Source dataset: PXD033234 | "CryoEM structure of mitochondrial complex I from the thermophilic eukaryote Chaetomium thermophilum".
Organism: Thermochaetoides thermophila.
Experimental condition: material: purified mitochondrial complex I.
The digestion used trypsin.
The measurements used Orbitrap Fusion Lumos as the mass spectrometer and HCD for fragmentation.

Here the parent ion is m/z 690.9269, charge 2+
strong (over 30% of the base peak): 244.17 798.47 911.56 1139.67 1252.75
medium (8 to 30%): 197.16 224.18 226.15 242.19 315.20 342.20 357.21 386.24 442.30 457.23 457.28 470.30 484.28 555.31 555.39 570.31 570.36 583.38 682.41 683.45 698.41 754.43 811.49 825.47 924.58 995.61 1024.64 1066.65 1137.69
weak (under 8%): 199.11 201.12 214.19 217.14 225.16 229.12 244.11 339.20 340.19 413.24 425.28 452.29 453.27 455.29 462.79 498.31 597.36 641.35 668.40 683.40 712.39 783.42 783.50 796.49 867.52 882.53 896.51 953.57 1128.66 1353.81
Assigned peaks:
| m/z | ion |
|---|---|
| 244.17 | y2 |
| 315.20 | y3 |
| 386.24 | y4 |
| 457.28 | y5 |
| 570.36 | y6 |
| 683.45 | y7 |
| 798.47 | y8 |
| 911.56 | y9 |
| 1024.64 | y10 |
| 1139.67 | y11 |
| 1252.75 | y12 |
| 242.19 | b2 |
| 357.21 | b3 |
| 470.30 | b4 |
| 583.38 | b5 |
| 698.41 | b6 |
| 811.49 | b7 |
| 924.58 | b8 |
| 462.79 | b8²⁺ |
| 995.61 | b9 |
| 498.31 | b9²⁺ |
| 1066.65 | b10 |
| 1137.69 | b11 |
| 226.15 | y2-H2O |
| 224.18 | b2-H2O |
| 225.16 | b2-NH3 |
| 339.20 | b3-H2O |
| 340.19 | b3-NH3 |
| 452.29 | b4-H2O |
| 453.27 | b4-NH3 |
| 214.19 | a2 |
| 442.30 | a4 |
| 555.39 | a5 |
| 783.50 | a7 |
| 682.41 | precursor-NH3²⁺ |
| 201.12 | ID-CO internal |
| 229.12 | ID internal |
| 342.20 | IDI internal |
| 413.24 | DILA internal |
| 455.29 | IDII internal |
| 457.23 | DIID internal |
Assignment: KIDIIDILAAAPK
Match confidence: 0.99
PTMs: none
Chemical formula: C64H113N15O18
Calculated monoisotopic mass: 1379.8388 Da
Protein's organism: Chaetomium thermophilum
Measured neutral mass: 1379.839 Da